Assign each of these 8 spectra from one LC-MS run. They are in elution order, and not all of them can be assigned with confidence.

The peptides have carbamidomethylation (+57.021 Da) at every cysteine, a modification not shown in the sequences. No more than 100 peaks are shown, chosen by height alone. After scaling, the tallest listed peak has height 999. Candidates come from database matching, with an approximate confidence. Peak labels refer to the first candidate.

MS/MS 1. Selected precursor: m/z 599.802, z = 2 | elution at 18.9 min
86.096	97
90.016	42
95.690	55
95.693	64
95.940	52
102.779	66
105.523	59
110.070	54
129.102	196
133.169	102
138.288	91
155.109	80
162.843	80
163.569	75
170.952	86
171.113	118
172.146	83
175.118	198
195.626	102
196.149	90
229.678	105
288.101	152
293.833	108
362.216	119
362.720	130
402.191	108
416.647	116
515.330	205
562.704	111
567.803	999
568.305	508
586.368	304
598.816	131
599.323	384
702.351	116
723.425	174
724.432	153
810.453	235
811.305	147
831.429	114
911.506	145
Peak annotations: nothing assigned
Likeliest peptide: unassigned
Observed mass: 1197.589 Da

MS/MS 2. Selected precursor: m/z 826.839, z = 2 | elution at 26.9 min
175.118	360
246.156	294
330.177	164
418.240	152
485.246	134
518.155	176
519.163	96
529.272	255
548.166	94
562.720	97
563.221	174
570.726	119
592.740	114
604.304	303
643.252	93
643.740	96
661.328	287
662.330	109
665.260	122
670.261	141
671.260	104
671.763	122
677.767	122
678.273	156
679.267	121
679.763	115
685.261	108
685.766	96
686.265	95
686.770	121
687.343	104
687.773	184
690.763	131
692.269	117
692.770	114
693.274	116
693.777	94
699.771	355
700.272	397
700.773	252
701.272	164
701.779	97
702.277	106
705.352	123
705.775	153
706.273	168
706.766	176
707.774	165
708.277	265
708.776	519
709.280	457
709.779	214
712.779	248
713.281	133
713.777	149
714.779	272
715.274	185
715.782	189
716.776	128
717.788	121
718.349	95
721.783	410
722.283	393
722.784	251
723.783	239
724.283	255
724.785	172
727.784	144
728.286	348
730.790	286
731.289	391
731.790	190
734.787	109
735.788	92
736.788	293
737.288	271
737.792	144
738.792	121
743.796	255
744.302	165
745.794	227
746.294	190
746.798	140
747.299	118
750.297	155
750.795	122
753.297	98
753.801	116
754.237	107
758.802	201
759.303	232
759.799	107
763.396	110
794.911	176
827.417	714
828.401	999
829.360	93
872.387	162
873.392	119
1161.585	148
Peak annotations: nothing assigned
Likeliest peptide: unidentified
Observed mass: 1651.663 Da

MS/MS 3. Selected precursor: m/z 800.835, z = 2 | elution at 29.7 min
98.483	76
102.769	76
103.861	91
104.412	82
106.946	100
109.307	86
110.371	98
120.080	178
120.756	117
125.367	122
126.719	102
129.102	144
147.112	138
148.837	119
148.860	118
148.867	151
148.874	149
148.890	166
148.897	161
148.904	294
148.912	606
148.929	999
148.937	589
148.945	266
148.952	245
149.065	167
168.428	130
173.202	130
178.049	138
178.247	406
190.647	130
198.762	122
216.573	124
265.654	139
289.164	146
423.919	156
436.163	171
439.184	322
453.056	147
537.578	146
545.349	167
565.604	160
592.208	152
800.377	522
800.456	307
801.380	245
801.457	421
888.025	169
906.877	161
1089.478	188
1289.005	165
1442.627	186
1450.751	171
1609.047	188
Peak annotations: nothing assigned
Likeliest peptide: unidentified
Observed mass: 1599.655 Da

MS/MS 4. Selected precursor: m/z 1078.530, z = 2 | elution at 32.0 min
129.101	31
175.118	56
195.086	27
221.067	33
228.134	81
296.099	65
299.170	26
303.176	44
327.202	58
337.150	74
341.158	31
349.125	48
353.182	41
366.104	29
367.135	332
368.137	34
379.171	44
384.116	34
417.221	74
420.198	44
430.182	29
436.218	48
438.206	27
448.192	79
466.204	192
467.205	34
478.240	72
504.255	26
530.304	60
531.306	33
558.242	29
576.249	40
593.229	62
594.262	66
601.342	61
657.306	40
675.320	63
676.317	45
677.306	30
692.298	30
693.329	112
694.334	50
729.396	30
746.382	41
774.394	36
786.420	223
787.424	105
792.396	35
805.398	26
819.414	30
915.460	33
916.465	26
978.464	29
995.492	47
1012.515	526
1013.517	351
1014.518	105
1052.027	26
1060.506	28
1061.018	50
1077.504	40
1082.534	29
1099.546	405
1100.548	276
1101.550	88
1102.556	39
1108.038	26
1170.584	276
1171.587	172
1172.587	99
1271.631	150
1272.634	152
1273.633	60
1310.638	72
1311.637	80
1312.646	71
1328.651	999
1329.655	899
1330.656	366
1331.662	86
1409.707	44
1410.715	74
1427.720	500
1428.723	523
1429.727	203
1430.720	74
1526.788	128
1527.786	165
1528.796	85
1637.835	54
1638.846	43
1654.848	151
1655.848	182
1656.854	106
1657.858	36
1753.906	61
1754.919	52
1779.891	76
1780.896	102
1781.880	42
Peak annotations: nothing assigned
Likeliest peptide: not identified
Observed mass: 2155.045 Da

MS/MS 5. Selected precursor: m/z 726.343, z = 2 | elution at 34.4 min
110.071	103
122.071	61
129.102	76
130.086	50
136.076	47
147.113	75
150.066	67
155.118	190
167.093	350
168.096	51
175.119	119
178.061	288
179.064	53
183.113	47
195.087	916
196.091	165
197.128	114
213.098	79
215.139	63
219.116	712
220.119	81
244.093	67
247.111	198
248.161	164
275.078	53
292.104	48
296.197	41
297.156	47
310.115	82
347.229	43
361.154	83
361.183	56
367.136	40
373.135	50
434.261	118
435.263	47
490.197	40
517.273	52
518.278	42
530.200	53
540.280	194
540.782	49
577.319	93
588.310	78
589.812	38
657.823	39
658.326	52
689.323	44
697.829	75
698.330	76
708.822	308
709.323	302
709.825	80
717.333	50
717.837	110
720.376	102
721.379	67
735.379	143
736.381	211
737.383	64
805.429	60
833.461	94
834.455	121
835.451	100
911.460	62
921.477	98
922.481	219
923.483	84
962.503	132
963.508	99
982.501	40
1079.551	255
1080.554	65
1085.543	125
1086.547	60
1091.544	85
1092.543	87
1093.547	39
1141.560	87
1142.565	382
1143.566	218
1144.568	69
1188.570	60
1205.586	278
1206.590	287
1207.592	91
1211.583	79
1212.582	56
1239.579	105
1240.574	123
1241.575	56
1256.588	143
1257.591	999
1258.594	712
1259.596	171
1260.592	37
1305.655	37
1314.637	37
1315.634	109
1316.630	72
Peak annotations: nothing assigned
Likeliest peptide: none found
Observed mass: 1450.671 Da

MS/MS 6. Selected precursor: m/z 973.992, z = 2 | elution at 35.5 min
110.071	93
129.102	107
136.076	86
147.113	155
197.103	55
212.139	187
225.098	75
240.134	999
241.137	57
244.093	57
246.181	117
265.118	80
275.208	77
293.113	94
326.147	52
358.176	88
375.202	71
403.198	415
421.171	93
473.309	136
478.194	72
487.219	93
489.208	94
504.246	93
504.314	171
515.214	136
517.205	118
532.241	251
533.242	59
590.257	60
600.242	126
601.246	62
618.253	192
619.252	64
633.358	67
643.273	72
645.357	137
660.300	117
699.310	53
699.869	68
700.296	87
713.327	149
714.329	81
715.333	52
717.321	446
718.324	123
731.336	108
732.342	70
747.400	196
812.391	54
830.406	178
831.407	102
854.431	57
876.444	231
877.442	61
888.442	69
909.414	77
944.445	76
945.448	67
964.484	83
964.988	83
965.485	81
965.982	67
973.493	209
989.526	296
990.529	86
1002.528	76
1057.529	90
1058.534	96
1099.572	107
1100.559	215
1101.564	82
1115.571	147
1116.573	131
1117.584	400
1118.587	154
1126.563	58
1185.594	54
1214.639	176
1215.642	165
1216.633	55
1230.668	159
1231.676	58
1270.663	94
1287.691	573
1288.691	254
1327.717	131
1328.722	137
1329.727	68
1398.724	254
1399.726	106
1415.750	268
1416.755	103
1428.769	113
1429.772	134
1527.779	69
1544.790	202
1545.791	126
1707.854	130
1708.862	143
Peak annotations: nothing assigned
Likeliest peptide: not identified
Observed mass: 1945.969 Da

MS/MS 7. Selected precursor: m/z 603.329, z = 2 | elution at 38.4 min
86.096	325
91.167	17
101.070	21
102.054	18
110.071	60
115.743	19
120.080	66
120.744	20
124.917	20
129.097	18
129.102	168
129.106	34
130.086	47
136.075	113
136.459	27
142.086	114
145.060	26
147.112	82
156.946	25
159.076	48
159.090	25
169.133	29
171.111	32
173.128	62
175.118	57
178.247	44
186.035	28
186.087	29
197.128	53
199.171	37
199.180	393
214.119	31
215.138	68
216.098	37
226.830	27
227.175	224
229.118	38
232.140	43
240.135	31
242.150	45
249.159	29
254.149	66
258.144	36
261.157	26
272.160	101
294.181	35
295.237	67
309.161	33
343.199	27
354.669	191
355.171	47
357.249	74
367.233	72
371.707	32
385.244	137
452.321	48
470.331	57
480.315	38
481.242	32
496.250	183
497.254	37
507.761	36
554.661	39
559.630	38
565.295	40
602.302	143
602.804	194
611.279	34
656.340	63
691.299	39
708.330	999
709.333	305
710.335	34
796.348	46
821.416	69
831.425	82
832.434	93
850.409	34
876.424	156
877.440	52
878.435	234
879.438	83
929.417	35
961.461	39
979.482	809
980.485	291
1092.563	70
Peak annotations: nothing assigned
Likeliest peptide: none found
Observed mass: 1204.643 Da

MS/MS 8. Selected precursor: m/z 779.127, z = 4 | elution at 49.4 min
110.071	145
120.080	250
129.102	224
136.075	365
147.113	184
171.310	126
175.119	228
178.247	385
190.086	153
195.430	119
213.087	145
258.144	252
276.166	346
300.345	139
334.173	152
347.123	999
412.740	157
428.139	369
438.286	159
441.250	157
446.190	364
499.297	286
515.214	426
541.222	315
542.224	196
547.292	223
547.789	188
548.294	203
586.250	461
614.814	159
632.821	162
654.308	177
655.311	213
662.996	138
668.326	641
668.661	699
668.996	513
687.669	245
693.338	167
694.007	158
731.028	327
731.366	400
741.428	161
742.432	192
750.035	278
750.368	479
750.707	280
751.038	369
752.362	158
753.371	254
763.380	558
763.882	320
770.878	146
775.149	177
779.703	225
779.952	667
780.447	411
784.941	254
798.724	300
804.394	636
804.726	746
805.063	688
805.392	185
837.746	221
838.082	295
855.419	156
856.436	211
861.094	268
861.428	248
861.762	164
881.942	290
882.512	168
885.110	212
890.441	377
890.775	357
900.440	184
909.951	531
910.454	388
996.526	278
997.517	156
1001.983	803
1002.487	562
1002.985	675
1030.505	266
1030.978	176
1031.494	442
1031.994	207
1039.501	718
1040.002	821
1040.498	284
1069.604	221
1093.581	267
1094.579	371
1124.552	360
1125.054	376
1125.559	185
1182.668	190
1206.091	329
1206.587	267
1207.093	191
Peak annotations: nothing assigned
Likeliest peptide: unassigned
Observed mass: 3112.479 Da

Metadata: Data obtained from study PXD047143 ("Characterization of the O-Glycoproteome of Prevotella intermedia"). The sample comes from Prevotella intermedia ATCC 25611 = DSM 20706. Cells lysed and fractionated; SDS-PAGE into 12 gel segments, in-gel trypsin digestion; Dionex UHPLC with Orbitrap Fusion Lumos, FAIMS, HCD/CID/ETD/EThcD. Experimental condition: strain: ATCC 25611. Protein cleavage by trypsin. Instrument: Orbitrap Fusion Lumos.